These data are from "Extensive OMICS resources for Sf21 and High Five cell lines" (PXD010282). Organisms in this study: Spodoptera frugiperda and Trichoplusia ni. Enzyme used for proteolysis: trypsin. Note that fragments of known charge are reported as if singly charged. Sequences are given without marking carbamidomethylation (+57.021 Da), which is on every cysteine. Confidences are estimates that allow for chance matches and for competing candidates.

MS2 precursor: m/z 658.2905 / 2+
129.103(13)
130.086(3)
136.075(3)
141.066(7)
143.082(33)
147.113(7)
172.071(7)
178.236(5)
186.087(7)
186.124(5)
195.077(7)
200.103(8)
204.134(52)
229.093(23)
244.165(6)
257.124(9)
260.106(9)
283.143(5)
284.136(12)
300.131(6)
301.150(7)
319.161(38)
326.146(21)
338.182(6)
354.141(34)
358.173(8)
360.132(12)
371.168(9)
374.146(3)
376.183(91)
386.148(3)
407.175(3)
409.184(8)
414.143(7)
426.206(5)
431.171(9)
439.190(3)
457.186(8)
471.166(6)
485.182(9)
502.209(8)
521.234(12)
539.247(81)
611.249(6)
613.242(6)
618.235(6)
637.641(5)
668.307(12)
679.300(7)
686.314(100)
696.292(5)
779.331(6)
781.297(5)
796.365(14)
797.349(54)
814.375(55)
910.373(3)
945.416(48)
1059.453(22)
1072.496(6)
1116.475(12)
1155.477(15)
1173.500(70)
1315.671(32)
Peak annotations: 129.103: y1-H2O, 130.086: y1-NH3, 136.075: immonium Y, 143.082: b2, 147.113: y1, 172.071: internal GN, 186.087: internal AGG, 186.124: y2-H2O, 200.103: b3, 204.134: y2, 229.093: internal GGN, 257.124: b4, 260.106: internal MQ, 300.131: internal AGGN, 301.150: y3-H2O, 319.161: y3, 354.141: b5-NH3, 358.173: y4-H2O, 360.132: internal GGNM, 371.168: b5, 376.183: y4, 407.175: internal MQF, 431.171: internal GNMQ, 485.182: b6-NH3, 502.209: b6, 539.247: y5, 613.242: b7-NH3, 686.314: y6, 797.349: y7-NH3, 814.375: y7, 945.416: y8, 1059.453: y9, 1116.475: y10, 1173.500: y11
What it could be:
  AAGGNMQFYGN[+0.9840]GK (very strong)
PTMs: deamidation on N11
Formula: C56H82N16O19S
Cleavages seen: 11 of 12
Organism: Trichoplusia ni
Measured neutral mass: 1314.566 Da
Order not fixed by the main ion series: none